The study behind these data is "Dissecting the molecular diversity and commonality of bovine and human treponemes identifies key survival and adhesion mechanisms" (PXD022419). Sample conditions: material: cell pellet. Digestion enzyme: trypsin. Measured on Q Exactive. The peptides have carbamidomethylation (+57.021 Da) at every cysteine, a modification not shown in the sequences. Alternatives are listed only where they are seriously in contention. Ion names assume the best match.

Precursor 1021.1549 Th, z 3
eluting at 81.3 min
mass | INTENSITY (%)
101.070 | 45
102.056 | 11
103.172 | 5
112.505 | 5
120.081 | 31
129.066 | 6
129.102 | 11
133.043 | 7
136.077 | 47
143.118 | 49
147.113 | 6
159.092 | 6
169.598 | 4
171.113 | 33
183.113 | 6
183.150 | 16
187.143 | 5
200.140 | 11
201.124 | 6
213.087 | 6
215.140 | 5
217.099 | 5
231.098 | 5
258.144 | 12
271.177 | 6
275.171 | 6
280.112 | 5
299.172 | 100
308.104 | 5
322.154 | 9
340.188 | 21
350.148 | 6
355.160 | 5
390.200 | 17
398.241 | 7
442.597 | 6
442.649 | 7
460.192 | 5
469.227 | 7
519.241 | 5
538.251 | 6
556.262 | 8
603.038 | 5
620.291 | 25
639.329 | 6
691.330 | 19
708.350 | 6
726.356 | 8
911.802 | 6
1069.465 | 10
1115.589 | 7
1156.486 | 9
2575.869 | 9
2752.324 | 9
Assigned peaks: 101.070 immonium Q, 102.056 immonium E, 120.081 immonium F, 129.102 y1-H2O+, 133.043 immonium C(cam), 136.077 immonium Y, 143.118 a2+, 147.113 y1+, 171.113 b2+, 183.113 int SL-H2O, 201.124 int SL, 213.087 int ET-H2O, 231.098 int ET, 258.144 y2-NH3+, 271.177 a3+, 275.171 y2+, 280.112 int CF-CO, 299.172 b3+, 308.104 int CF, 340.188 int PIE, 390.200 y3+, 398.241 b4+, 469.227 int PIEE, 519.241 y4+, 556.262 int PIEES, 620.291 y5+, 691.330 y6+, 1069.465 y9+, 1156.486 y10+
Candidate sequences:
#1 GIQVPIEESLGIETEYFSACFATEDQK (probable)
PTMs: only the fixed ones | Molecular formula: C135H205N31O48S | Precursor mass error: +5.1 ppm | Cleavages seen: 11 of 26 | From protein: 3-hydroxybutyryl-CoA dehydratase (crt, A0A0B7GTK2) | Measured neutral mass: 3060.443 Da | Order not shown by the fragments: G1-I2, P5-F17, A19-F21